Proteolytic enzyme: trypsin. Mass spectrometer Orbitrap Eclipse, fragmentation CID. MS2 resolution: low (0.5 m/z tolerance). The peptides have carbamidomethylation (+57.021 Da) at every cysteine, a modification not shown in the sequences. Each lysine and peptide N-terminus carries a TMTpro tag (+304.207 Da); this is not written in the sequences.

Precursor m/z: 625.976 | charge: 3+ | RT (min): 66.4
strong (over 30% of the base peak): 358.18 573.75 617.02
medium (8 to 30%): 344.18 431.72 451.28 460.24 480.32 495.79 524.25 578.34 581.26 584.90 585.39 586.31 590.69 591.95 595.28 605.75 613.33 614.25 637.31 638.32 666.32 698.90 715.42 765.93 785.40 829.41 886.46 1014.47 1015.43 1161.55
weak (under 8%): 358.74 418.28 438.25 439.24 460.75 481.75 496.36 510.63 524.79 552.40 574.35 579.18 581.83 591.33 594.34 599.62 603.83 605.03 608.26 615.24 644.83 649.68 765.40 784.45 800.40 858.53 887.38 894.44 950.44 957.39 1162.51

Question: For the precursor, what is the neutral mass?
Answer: The value is 1874.906 Da, the product of (m/z − 1.00728) and 3.

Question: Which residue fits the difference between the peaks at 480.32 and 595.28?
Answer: Here the gap is 114.96, a match for aspartate (D) with its residue mass of 115.03.

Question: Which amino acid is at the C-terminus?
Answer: Arginine [R].

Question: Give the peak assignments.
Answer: y4 (480.32); y5 +D (595.28); y6 +A (666.32); y7 +Y (829.41); y8 +G (886.46); y9 +A (957.39); y10 +G (1014.47); y11 +F (1161.55); y11^2 (581.26); b3 +MAA (578.34); b4 +H (715.42); b4^2 (358.18); b5^2 +F (431.72); b6^2 +G (460.24); b7^2 +A (495.79); b8^2 +G (524.25); b9^2 +Y (605.75); b11^2 +AD (698.90); b3+i (579.18); y8+i (887.38); y10+i (1015.43); y11+i (1162.51)

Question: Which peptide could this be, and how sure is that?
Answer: MAAHFGAGYADSFAR
Est. probability: 99%
Could also be: none

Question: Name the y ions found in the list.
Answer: y4, y5, y6, y7, y8, y9, y10 and y11.